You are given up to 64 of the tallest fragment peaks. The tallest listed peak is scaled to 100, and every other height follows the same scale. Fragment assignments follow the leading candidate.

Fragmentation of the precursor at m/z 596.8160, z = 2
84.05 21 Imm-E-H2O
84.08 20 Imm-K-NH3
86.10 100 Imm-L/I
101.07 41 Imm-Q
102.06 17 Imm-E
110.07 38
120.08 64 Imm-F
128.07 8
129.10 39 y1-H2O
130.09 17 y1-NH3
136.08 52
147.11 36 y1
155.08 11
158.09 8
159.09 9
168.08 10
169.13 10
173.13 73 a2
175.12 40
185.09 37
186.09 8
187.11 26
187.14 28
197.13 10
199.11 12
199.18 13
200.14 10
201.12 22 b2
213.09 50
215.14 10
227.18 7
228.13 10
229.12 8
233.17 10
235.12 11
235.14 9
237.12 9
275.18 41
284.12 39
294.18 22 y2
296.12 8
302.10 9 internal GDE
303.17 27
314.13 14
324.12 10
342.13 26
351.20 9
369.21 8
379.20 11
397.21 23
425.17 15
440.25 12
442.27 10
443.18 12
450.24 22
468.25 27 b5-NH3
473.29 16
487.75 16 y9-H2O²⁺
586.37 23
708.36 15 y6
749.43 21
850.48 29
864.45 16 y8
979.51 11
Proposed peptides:
1. SLQGVGDEIFK [firm, 99%]
Modifications: none | Chemical formula: C53H85N13O18 | Calculated monoisotopic mass: 1191.6136 Da | Precursor error: +3.3 ppm | Intensity explained: 40% | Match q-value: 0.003 | Protein: Structural maintenance of chromosomes protein 3 (smc-3, B2FDA8) | Position in protein: 330-340 | Organism: Caenorhabditis elegans | Specificity: one end was not made by the enzyme | Order taken from the database: S1-L2, G4-V5, G6-I9

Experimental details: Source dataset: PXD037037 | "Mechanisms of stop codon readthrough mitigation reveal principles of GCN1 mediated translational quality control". Species listed for the study: Caenorhabditis elegans and Homo sapiens. The digesting enzyme was trypsin. The spectra come from Q Exactive HF, and fragmentation was by HCD.